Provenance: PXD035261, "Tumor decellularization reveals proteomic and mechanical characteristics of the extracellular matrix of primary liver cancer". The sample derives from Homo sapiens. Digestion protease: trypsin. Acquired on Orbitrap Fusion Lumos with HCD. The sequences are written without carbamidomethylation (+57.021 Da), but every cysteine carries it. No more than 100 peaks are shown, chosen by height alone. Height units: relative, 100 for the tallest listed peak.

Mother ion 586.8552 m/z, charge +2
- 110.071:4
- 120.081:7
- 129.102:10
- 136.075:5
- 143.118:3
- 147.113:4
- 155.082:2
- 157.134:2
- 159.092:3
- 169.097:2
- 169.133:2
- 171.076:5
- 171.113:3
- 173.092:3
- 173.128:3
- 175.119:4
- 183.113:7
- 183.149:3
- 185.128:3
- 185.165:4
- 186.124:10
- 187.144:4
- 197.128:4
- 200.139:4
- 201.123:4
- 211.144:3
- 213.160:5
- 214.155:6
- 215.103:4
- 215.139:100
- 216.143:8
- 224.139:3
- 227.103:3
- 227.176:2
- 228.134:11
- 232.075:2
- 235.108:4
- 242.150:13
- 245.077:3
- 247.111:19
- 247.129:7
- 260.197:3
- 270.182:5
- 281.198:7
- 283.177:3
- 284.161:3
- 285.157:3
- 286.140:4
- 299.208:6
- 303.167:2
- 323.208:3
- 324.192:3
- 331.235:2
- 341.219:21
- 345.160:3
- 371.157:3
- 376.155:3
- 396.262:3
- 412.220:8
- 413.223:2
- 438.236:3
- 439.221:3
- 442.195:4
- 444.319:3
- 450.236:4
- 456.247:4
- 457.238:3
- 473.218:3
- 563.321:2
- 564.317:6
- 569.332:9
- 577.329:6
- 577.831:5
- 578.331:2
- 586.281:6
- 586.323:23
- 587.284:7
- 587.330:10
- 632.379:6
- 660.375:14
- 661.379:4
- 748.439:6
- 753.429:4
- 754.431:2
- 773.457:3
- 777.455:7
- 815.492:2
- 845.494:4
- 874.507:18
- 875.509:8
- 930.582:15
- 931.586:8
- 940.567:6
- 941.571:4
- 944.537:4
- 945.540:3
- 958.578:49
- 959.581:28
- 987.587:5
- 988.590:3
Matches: {"GKLPPGPTPLPV": 0.99}
Modified residues: none
Chemical formula: C56H93N13O14
Calculated monoisotopic mass: 1171.6965 Da
Precursor mass error: -0.6 ppm
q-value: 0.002
Peptide ends: one end was not made by the enzyme
Fragment ions:
| m/z | ion |
|---|---|
| 215.139 | y2 |
| 777.455 | y8 |
| 874.507 | y9 |
| 987.587 | y10 |
| 186.124 | b2 |
| 299.208 | b3 |
| 396.262 | b4 |
| 324.192 | b7^2 |
| 748.439 | b8 |
| 845.494 | b9 |
| 958.578 | b10 |
| 197.128 | y2-H2O |
| 169.097 | b2-NH3 |
| 281.198 | b3-H2O |
| 940.567 | b10-H2O |
| 930.582 | a10 |
| 450.236 | internal PPGPT |
| 563.321 | internal PGPTPL |
| 216.143 | y2 isotope |
| 875.509 | y9 isotope |
| 931.586 | a10 isotope |
| 941.571 | b10-H2O isotope |
| 959.581 | b10 isotope |
| 988.590 | y10 isotope |